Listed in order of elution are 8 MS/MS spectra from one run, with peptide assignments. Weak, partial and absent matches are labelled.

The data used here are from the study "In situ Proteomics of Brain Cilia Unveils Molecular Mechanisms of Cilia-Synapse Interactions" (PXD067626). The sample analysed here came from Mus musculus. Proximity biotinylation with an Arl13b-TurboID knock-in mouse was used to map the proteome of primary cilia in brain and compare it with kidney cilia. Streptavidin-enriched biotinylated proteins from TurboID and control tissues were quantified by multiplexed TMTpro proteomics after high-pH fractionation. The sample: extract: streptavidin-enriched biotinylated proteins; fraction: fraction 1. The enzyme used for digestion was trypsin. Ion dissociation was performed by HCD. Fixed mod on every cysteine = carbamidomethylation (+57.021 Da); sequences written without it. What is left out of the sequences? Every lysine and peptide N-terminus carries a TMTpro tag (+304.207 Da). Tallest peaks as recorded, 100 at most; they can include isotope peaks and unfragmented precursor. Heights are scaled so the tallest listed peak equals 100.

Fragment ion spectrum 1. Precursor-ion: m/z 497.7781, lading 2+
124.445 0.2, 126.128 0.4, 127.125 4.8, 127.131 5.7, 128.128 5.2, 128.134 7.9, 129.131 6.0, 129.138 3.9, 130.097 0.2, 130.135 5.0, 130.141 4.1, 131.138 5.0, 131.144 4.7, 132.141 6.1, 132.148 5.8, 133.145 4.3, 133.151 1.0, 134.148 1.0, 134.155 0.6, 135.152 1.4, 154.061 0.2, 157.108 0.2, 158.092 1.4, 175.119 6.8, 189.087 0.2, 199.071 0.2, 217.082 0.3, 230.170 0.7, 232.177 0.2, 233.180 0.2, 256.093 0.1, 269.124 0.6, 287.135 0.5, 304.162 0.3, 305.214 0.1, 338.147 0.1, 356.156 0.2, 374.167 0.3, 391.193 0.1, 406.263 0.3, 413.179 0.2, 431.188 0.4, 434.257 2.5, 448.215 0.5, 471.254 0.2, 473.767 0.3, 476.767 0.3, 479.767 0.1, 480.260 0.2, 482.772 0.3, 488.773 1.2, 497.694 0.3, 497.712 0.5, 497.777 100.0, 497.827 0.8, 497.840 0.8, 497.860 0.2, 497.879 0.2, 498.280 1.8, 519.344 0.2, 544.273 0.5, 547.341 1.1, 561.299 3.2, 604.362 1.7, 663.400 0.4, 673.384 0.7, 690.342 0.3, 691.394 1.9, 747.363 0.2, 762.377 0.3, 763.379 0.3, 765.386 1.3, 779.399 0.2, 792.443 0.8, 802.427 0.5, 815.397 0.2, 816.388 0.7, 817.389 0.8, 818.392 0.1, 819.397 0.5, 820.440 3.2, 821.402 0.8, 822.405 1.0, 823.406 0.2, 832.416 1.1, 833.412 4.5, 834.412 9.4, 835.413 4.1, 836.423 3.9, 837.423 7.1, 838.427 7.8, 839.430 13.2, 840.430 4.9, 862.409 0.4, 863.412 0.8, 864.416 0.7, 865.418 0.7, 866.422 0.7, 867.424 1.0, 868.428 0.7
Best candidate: unknown

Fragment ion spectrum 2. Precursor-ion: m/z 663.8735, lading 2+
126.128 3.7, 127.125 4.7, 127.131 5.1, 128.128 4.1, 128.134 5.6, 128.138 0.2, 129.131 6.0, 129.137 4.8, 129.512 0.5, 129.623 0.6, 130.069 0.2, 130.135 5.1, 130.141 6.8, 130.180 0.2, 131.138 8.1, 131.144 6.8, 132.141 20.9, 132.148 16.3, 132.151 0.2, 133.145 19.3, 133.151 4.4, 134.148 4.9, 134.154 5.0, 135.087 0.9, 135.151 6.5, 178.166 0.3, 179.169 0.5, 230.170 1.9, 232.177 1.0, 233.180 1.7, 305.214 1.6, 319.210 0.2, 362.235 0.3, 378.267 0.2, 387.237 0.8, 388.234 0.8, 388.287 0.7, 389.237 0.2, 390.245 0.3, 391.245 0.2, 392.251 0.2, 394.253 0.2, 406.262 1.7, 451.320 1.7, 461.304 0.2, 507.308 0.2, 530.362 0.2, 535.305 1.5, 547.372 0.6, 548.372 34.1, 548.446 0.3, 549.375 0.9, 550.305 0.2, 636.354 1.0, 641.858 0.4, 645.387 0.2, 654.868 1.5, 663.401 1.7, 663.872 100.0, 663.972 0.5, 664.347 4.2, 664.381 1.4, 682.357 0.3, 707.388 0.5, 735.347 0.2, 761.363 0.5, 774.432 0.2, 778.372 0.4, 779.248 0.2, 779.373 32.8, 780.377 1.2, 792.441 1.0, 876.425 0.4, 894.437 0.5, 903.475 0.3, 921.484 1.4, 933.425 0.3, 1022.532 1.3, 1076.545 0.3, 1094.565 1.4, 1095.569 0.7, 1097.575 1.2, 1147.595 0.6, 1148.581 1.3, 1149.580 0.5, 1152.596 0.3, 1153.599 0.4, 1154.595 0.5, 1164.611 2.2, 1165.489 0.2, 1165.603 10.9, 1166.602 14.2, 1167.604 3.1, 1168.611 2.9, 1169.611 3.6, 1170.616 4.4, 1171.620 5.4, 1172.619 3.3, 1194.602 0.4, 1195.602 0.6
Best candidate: no reliable match

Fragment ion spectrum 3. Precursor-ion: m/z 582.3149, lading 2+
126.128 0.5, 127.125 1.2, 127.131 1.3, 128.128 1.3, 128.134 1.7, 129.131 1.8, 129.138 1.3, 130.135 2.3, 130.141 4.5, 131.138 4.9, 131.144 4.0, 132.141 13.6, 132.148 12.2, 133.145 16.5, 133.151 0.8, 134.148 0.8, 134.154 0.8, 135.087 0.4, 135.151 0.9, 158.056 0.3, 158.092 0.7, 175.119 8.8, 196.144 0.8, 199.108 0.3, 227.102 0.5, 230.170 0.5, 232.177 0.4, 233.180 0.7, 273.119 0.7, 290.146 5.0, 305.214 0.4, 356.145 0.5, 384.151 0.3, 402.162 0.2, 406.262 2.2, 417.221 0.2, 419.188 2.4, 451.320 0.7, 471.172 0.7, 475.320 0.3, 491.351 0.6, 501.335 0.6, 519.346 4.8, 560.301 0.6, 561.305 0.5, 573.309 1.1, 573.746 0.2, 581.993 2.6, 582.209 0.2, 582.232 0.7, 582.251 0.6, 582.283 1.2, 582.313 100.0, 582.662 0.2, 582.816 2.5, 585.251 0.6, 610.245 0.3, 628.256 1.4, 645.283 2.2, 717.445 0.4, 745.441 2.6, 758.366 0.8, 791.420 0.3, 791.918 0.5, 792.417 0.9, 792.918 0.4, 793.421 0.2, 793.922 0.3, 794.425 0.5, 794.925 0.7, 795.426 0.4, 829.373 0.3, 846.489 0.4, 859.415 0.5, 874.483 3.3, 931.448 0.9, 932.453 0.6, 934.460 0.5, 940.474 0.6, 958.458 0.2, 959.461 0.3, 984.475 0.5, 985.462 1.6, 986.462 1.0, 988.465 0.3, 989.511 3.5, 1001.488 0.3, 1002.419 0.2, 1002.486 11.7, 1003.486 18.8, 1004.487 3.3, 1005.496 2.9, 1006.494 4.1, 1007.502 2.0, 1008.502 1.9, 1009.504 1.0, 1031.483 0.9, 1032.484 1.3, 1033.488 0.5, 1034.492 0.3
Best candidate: no confident match

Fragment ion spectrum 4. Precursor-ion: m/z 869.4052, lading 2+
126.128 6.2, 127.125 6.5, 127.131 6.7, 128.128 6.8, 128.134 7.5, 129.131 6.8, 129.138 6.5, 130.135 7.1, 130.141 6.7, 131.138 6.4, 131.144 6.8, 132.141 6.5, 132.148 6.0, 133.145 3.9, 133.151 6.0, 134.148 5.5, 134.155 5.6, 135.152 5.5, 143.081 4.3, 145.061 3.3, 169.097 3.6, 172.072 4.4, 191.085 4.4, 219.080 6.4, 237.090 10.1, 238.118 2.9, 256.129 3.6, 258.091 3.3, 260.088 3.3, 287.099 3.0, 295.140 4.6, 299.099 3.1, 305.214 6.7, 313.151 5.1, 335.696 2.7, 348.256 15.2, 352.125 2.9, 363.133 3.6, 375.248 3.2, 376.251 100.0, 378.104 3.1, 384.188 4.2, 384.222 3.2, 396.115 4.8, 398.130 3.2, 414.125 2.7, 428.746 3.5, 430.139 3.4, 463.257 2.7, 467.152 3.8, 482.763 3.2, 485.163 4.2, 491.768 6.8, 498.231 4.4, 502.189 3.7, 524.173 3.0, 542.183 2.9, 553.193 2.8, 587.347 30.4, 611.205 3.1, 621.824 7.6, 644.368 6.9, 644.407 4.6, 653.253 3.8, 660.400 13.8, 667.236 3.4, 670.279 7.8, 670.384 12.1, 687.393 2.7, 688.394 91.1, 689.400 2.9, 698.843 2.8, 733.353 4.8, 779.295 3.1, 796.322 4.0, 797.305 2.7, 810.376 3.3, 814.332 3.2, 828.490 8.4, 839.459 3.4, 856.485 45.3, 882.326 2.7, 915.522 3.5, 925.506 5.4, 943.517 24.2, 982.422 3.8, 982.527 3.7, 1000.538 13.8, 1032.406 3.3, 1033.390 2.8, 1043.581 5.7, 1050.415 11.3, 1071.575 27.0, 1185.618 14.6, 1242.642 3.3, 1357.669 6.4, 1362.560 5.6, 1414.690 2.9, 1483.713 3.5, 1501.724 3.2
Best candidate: none found

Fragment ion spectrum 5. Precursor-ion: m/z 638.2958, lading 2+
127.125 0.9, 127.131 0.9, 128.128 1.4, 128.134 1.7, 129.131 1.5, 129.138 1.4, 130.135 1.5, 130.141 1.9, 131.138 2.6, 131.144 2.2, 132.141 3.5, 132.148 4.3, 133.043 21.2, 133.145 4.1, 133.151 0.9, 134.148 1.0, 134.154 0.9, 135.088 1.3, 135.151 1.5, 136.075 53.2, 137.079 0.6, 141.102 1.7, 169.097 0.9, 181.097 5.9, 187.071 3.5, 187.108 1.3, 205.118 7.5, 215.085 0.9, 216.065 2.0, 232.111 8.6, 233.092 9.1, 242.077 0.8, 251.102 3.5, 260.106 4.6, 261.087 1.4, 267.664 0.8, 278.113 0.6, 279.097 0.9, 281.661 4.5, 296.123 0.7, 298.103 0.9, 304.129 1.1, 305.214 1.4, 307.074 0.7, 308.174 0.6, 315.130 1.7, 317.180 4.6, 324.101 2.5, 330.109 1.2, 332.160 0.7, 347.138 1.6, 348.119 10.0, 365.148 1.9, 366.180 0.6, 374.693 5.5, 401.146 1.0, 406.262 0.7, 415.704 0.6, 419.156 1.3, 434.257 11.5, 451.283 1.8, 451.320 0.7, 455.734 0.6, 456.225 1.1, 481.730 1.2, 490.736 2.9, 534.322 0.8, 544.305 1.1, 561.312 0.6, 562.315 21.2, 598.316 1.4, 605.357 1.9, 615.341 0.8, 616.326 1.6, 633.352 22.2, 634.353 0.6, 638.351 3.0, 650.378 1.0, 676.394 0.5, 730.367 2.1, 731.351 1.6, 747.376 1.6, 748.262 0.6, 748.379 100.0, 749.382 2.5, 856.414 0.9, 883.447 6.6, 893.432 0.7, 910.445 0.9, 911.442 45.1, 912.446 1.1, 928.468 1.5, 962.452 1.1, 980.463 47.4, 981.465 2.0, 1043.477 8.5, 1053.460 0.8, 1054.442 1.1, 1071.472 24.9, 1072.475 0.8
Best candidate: none found

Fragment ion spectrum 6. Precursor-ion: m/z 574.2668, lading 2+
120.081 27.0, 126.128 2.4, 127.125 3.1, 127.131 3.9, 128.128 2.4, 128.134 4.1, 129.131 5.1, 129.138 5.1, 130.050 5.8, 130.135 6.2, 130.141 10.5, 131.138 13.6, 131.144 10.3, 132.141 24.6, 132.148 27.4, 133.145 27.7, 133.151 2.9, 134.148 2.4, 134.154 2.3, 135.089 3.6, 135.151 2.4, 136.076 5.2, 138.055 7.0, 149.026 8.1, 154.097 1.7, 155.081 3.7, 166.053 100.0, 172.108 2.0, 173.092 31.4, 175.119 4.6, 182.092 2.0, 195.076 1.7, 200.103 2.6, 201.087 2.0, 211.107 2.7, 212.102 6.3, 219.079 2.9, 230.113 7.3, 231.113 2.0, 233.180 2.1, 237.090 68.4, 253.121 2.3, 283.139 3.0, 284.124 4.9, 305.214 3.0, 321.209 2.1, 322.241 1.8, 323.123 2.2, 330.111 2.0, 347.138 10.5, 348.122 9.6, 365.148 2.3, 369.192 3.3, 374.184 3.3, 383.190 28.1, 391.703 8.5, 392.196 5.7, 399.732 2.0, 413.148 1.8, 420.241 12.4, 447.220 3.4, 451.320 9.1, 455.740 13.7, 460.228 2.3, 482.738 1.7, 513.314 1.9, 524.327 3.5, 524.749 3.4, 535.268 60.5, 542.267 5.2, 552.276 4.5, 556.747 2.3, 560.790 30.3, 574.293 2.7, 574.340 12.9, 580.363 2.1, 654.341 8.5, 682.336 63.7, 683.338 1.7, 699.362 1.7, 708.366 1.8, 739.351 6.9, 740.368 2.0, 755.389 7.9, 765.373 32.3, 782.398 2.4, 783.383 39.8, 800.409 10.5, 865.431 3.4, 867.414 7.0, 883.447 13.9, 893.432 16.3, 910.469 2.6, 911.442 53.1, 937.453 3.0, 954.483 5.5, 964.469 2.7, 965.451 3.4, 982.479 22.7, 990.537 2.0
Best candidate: none found

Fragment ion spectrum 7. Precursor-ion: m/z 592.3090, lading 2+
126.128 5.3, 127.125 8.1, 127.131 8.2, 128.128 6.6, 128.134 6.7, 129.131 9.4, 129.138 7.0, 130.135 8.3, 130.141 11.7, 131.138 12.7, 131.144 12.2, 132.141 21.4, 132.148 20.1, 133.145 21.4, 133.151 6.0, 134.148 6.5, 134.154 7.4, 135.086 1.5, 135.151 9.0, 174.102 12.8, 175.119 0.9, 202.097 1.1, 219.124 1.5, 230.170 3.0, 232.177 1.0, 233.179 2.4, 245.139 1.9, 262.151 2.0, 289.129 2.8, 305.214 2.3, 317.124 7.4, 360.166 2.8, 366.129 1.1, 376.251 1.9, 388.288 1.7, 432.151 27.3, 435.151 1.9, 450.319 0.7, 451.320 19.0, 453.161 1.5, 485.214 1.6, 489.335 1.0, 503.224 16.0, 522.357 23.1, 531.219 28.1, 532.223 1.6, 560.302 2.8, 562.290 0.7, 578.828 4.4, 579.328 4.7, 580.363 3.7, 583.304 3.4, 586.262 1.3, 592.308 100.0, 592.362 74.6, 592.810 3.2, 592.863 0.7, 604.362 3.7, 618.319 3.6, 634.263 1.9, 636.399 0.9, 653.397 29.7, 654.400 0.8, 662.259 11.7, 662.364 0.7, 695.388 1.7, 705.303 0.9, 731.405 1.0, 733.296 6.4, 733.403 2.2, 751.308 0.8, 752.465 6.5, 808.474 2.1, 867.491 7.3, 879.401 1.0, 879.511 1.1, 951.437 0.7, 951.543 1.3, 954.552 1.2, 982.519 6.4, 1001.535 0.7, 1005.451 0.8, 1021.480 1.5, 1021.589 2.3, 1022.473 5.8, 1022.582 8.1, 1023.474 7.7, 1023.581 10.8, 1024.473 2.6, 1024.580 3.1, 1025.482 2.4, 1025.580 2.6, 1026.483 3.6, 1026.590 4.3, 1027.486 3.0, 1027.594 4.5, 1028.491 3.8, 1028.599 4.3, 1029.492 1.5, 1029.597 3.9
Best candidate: none found

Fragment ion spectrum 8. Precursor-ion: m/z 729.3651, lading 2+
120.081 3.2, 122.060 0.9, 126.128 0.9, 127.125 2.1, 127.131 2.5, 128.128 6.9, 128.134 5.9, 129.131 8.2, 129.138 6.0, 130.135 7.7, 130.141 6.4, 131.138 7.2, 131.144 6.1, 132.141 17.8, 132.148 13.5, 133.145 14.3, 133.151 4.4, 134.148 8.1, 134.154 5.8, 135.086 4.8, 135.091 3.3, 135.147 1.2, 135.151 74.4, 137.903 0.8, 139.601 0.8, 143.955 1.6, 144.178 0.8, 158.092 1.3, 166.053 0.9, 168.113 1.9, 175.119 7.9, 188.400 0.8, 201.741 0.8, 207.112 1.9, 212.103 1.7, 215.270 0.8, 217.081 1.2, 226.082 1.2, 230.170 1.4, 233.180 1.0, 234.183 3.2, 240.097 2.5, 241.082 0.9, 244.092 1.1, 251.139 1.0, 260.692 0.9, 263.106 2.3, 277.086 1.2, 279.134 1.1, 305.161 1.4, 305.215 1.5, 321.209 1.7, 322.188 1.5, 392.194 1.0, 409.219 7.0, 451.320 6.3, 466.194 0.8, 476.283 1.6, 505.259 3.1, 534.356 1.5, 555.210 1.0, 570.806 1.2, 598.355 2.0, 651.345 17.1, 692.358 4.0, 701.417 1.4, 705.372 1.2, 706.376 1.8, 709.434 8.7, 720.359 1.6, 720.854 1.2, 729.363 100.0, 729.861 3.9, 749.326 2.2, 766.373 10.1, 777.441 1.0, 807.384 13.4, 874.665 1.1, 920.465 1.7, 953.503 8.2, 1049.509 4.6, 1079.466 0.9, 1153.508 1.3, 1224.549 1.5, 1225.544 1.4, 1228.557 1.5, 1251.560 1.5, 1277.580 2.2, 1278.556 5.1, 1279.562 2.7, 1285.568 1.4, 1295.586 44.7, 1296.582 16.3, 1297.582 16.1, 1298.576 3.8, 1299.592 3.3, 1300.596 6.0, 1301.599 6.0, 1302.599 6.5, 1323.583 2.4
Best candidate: GNTDDLESFR (good, 90%)
Bonds covered: 7 of 9
Labelled peaks: 175.119 y1, 322.188 y2, 409.219 y3, 651.345 y5, 766.373 y6, 476.283 b2, 692.358 b4, 807.384 b5, 920.465 b6, 1049.509 b7, 158.092 y1-NH3, 305.161 y2-NH3, 392.194 y3-NH3, 1079.466 y9-NH3, 720.359 p-H2O^2, 729.363 p^2, 120.081 imm(F), 305.215 whole tag, 126.128 reporter, 127.125 reporter, 127.131 reporter, 128.128 reporter, 128.134 reporter, 129.131 reporter, 129.138 reporter, 130.135 reporter, 130.141 reporter, 131.138 reporter, 131.144 reporter, 132.141 reporter, 132.148 reporter, 133.145 reporter, 133.151 reporter, 134.148 reporter, 134.154 reporter, 135.147 reporter, 135.151 reporter, 729.861 p^2 iso1